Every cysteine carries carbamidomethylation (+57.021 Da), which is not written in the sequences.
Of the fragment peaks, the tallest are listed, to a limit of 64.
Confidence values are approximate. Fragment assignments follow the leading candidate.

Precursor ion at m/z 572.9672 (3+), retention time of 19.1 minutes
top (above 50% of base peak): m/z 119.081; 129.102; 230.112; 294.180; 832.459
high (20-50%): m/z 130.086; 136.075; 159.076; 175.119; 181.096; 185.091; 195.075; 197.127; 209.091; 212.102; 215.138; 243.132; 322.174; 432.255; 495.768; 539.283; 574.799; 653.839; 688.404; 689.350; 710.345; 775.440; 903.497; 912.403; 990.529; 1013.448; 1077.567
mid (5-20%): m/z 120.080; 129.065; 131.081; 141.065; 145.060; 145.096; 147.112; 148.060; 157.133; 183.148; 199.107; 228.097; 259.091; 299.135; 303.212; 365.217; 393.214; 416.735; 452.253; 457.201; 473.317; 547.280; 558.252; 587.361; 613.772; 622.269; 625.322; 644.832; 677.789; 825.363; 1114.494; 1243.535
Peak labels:
129.065,internal AG
131.081,internal GT-CO
141.065,internal GT-H2O
145.060,internal GS
159.076,internal GT
175.119,y1
199.107,a2
209.091,b2-H2O
212.102,internal AGT-H2O
230.112,internal AGT
294.180,y5(2+)
303.212,y2
322.174,b3-H2O
393.214,b4-H2O
416.735,y8(2+)
452.253,y9(2+)
473.317,y4
495.768,y10(2+)
539.283,y11(2+)
574.799,y12(2+)
587.361,y5
625.322,y13(2+)
644.832,y14-H2O(2+)
653.839,y14(2+)
688.404,y6
689.350,y15(2+)
775.440,y7
832.459,y8
903.497,y9
990.529,y10
1077.567,y11
Likeliest peptide: EPLAGTASSAGSTNGIKR (confident)
Calculated mass: 1715.8802 Da | Explained intensity: 55% | Cleavages seen: 14 of 17 | Species: Phaeodactylum tricornutum

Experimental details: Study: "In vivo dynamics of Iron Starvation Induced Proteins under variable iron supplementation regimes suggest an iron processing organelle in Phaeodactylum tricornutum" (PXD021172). The sample was obtained from Phaeodactylum tricornutum. Sample details: material: cells. Cleaved with trypsin. MS used: Q Exactive Plus.